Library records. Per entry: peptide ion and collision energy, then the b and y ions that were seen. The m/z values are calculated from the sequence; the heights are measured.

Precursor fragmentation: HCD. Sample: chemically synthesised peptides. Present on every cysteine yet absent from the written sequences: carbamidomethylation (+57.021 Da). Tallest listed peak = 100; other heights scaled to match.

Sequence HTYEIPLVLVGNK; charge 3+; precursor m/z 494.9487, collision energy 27
147.113: 3 <y1>
239.114: 9 <b2>
261.156: 4 <y2>
265.668: 4 <y5^2>
266.114: 1 <b4^2>
315.203: 3 <y6^2>
318.177: 24 <y3>
322.656: 3 <b5^2>
371.182: 27 <b6^2>
402.177: 4 <b3>
417.246: 39 <y4>
420.271: 68 <y8^2>
427.724: 5 <b7^2>
477.258: 6 <b8^2>
530.330: 57 <y5>
531.220: 57 <b4>
629.398: 59 <y6>
644.304: 100 <b5>
741.357: 3 <b6>
742.482: 19 <y7>
839.535: 27 <y8>
854.441: 34 <b7>
953.509: 11 <b8>
1066.593: 1 <b9>

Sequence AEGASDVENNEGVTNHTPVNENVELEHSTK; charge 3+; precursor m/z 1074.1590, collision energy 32
201.087: 46 <b2>
258.108: 100 <b3>
301.151: 38 <y5^2>
329.146: 23 <b4>
335.193: 15 <y3>
416.178: 12 <b5>
472.251: 42 <y4>
531.205: 19 <b6>
601.294: 19 <y5>
630.273: 12 <b7>
714.378: 15 <y6>
759.316: 12 <b8>
798.897: 8 <y14^2>
843.421: 23 <y7>
942.489: 12 <y8>
974.972: 15 <y17^2>
1053.016: 27 <y19^2>
1174.559: 12 <y21^2>
1231.581: 35 <y22^2>
1296.102: 23 <y23^2>
1299.618: 15 <y11>
1345.636: 19 <y24^2>
1403.150: 19 <y25^2>
1446.666: 19 <y26^2>
1495.739: 77 <y13>
1596.786: 12 <y14>

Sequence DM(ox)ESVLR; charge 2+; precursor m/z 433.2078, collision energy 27
175.119: 14 <y1>
263.070: 25 <b2>
288.203: 13 <y2>
375.694: 6 <y6^2>
387.271: 14 <y3>
392.112: 6 <b3>
474.303: 57 <y4>
479.144: 1 <b4>
603.346: 100 <y5>

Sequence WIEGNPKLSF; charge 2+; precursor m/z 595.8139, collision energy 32
166.086: 53 <y1>
253.118: 35 <y2>
300.171: 37 <b2>
366.202: 3 <y3>
429.213: 8 <b3>
469.758: 2 <b8^2>
494.297: 7 <y4>
591.350: 99 <y5>
600.278: 5 <b5>
705.393: 6 <y6>
762.414: 27 <y7>
891.457: 100 <y8>
938.509: 6 <b8>
1004.541: 32 <y9>
1025.542: 5 <b9>

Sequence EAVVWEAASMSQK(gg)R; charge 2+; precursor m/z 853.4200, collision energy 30
175.119: 11 <y1>
201.087: 36 <b2>
300.155: 88 <b3>
399.224: 27 <b4>
417.257: 6 <y2>
545.315: 7 <y3>
585.303: 12 <b5>
632.347: 31 <y4>
654.312: 16 <y10^2>
703.846: 8 <y11^2>
714.346: 13 <b6>
763.388: 26 <y5>
785.383: 6 <b7>
850.420: 67 <y6>
921.457: 76 <y7>
992.494: 95 <y8>
1121.537: 92 <y9>
1307.616: 100 <y10>
1406.684: 26 <y11>

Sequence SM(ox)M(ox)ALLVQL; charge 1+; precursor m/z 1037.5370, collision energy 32
235.075: 24 <b2>
260.160: 7 <y2>
382.110: 52 <b3>
453.147: 100 <b4>
566.231: 82 <b5>
679.315: 34 <b6>
778.384: 8 <b7>

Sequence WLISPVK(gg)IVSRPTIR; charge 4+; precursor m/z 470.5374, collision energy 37
175.119: 24 <y1>
243.655: 2 <y4^2>
288.203: 2 <y2>
300.171: 15 <b2>
321.706: 2 <y5^2>
365.222: 11 <y6^2>
395.247: 1 <y9^3>
413.255: 4 <b3>
414.756: 48 <y7^2>
428.270: 2 <y10^3>
460.621: 25 <y11^3>
471.298: 100 <y8^2>
486.303: 19 <y4>
489.632: 2 <y12^3>
500.287: 6 <b4>
527.326: 2 <y13^3>
592.367: 83 <y9^2>
641.901: 30 <y10^2>
642.405: 19 <y5>
690.428: 48 <y11^2>
696.408: 3 <b6>
697.419: 2 <b11^2>
729.437: 3 <y6>
733.944: 48 <y12^2>
790.486: 4 <y13^2>
828.505: 2 <y7>
941.589: 1 <y8>

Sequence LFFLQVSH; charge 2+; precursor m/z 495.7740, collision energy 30
156.077: 29 <y1>
243.109: 57 <y2>
261.160: 77 <b2>
342.177: 31 <y3>
365.698: 6 <y6^2>
408.228: 17 <b3>
439.232: 3 <y7^2>
470.236: 31 <y4>
583.320: 48 <y5>
730.388: 100 <y6>
877.457: 23 <y7>

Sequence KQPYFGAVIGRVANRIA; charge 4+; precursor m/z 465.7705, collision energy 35
203.139: 1 <y2>
257.161: 3 <b2>
354.214: 5 <b3>
361.187: 2 <b6^2>
428.759: 43 <y8^2>
473.283: 3 <y4>
485.301: 100 <y9^2>
517.277: 24 <b4>
534.835: 60 <y10^2>
544.320: 4 <y5>
553.314: 1 <b15^3>
570.354: 26 <y11^2>
598.865: 81 <y12^2>
643.389: 4 <y6>
664.345: 2 <b5>
672.399: 11 <y13^2>
721.367: 8 <b6>
792.404: 9 <b7>
891.472: 1 <b8>

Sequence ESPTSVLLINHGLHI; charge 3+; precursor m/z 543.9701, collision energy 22
132.102: 28 <y1>
217.082: 16 <b2>
269.161: 4 <y2>
402.230: 16 <y7^2>
458.772: 20 <y8^2>
515.314: 92 <y9^2>
564.848: 48 <y10^2>
608.364: 64 <y11^2>
658.888: 40 <y12^2>
690.368: 4 <y6>
707.414: 100 <y13^2>
750.930: 8 <y14^2>

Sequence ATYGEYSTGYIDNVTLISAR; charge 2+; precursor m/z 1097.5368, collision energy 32
173.092: 5 <b2>
175.119: 21 <y1>
246.156: 10 <y2>
333.188: 60 <y3>
393.177: 14 <b4>
446.272: 27 <y4>
522.219: 11 <b5>
559.356: 19 <y5>
660.404: 38 <y6>
759.472: 8 <y7>
873.515: 56 <y8>
988.542: 67 <y9>
1101.626: 72 <y10>
1264.690: 39 <y11>
1321.711: 100 <y12>
1422.759: 62 <y13>
1509.791: 90 <y14>
1534.670: 7 <b14>
1672.854: 51 <y15>